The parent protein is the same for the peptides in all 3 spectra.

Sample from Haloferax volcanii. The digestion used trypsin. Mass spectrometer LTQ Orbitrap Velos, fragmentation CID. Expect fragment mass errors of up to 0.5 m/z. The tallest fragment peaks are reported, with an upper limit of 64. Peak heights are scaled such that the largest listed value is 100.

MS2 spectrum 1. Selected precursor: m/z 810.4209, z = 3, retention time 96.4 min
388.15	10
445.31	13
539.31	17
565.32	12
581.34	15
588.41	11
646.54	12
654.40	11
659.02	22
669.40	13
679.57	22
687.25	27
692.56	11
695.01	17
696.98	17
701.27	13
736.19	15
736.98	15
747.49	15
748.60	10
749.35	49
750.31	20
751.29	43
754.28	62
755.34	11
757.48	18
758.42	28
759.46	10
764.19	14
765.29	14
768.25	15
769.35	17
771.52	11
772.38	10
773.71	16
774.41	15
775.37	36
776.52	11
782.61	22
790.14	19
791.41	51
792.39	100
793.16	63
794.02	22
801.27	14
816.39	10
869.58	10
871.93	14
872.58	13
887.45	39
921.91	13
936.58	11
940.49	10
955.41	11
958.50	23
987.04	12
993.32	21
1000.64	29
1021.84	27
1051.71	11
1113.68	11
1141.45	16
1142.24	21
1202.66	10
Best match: EVVEMVEAAGSDVLIEAELGQIK
Reliability: 99%
Peak labels:
388.15,y3
445.31,y4
588.41,b5
659.02,b13 2+
669.40,y6-H2O or b6-H2O
687.25,b6 or y6
758.42,y7
759.46,y7 isotope
816.39,b7
871.93,y17 2+ or b17 2+
887.45,y8 or b8
936.58,b18 2+
940.49,b9-H2O
958.50,b9
987.04,y19 2+
993.32,b19 2+
1000.64,y9
1051.71,y20 2+
1113.68,y10

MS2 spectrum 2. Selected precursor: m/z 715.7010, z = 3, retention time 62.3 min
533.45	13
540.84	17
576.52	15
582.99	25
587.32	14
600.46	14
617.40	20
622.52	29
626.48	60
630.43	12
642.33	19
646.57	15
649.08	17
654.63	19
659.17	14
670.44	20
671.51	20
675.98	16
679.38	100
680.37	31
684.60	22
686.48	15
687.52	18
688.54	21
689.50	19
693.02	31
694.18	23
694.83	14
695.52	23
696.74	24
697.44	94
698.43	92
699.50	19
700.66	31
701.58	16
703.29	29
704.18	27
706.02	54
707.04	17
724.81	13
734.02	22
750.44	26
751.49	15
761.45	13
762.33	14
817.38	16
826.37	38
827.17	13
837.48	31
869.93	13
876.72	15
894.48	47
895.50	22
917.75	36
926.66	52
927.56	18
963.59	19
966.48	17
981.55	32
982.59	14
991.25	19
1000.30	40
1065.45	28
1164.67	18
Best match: IADVHADLTEVSGSAGQSLFK
Reliability: 99%
Peak labels:
533.45,b10 2+
540.84,y11 2+
582.99,b11 2+ or y17 3+
622.52,y5
626.48,b12 2+
679.38,y6
680.37,y6 isotope
734.02,b15 2+
750.44,y7
751.49,y7 isotope
762.33,b16 2+
826.37,b17 2+
837.48,y8
869.93,b18 2+
894.48,y9
895.50,y9 isotope
926.66,b19 2+
981.55,y10
982.59,y10 isotope
1000.30,b20 2+
1065.45,b10
1164.67,b11

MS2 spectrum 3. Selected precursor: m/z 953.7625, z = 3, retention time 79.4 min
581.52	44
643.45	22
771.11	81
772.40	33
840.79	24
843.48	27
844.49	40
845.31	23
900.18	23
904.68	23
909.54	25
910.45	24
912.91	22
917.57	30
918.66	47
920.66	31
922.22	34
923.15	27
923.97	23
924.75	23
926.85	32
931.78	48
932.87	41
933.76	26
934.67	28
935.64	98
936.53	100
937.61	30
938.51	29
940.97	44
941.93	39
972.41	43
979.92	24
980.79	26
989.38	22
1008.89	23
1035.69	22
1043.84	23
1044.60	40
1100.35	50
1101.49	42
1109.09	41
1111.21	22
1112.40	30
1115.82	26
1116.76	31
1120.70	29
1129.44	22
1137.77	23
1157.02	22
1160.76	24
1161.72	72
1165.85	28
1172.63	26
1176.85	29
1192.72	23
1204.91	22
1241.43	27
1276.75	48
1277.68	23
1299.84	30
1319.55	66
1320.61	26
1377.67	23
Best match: GVEDEIEAEEAFYTDPEQAVEFVDK
Reliability: 99%
Peak labels:
581.52,y10 2+
643.45,b6
771.11,y13 2+
772.40,b7
843.48,b8
844.49,y14 2+
935.64,y8
972.41,b9
1008.89,y17 2+
1044.60,y18 2+
1109.09,y19 2+
1112.40,b20 2+
1161.72,y10
1165.85,y20 2+
1172.63,b11
1176.85,b21 2+
1276.75,y11
1277.68,y11 isotope
1299.84,b23 2+
1319.55,b12
1320.61,b12 isotope
1377.67,y12

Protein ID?
Fructose-bisphosphate aldolase class 2 (fba, D4GYE0).

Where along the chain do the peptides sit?
EVVEMVEAAGSDVLIEAELGQIK (130-152), GVEDEIEAEEAFYTDPEQAVEFVDK (153-177), IADVHADLTEVSGSAGQSLFK (310-330).

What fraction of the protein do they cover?
The peptides include 69 of the 330 residues of the protein (21%).